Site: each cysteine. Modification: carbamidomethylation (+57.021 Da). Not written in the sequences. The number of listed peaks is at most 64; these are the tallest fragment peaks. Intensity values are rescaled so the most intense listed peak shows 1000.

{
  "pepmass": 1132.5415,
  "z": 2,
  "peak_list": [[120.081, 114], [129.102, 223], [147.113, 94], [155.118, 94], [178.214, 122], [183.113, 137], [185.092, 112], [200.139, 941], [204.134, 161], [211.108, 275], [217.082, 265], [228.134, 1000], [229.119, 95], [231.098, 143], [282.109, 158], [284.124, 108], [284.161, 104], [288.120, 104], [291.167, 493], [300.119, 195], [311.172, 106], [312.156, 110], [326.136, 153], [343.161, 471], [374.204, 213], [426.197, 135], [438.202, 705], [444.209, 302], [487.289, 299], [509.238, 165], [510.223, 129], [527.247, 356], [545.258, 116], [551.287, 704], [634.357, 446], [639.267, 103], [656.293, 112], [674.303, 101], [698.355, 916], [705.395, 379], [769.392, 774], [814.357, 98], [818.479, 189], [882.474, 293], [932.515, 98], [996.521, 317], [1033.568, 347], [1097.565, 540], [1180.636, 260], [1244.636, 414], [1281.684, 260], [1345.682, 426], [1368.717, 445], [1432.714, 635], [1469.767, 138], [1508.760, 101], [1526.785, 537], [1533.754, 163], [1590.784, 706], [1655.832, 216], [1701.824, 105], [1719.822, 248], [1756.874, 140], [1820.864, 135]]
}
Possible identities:
1. NLDTTEGTSTFTNLAFLM[Oxidation]SGK | 99%
Mods: oxidation on M18
Elemental formula: C97H154N24O36S
Intensity explained: 91%
Observed mass: 2263.068 Da
What each peak is: Imm-F at 120.081, y1-H2O at 129.102, y1 at 147.113, a2 at 200.139, y2 at 204.134, b2-NH3 at 211.108, DT internal at 217.082, b2 at 228.134, LD internal at 229.119, TE internal at 231.098, TEG internal at 288.120, y3 at 291.167, b3-NH3 at 326.136, b3 at 343.161, y4-CH4SO at 374.204, b4-H2O at 426.197, y4 at 438.202, b4 at 444.209, y5-CH4SO at 487.289, b5-H2O at 527.247, b5 at 545.258, y5 at 551.287, y6-CH4SO at 634.357, b6-H2O at 656.293, b6 at 674.303, y6 at 698.355, y7-CH4SO at 705.395, y7 at 769.392, b8-H2O at 814.357, y8-CH4SO at 818.479, y8 at 882.474, y9-CH4SO at 932.515, y9 at 996.521, y10-CH4SO at 1033.568, y10 at 1097.565, y11-CH4SO at 1180.636, y11 at 1244.636, y12-CH4SO at 1281.684, y12 at 1345.682, y13-CH4SO at 1368.717, y13 at 1432.714, y14-CH4SO at 1469.767, y15-CH4SO at 1526.785, y14 at 1533.754, y15 at 1590.784, y16-CH4SO at 1655.832, y16-H2O at 1701.824, y16 at 1719.822, y17-CH4SO at 1756.874, y17 at 1820.864

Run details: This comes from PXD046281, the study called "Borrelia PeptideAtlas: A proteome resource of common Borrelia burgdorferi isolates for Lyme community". Organism of origin: Borreliella burgdorferi. The sample: run type: fraction series; strain: B31-5A4; extract: total proteome, high pH reversed-phase fractionation; fraction: fraction 8.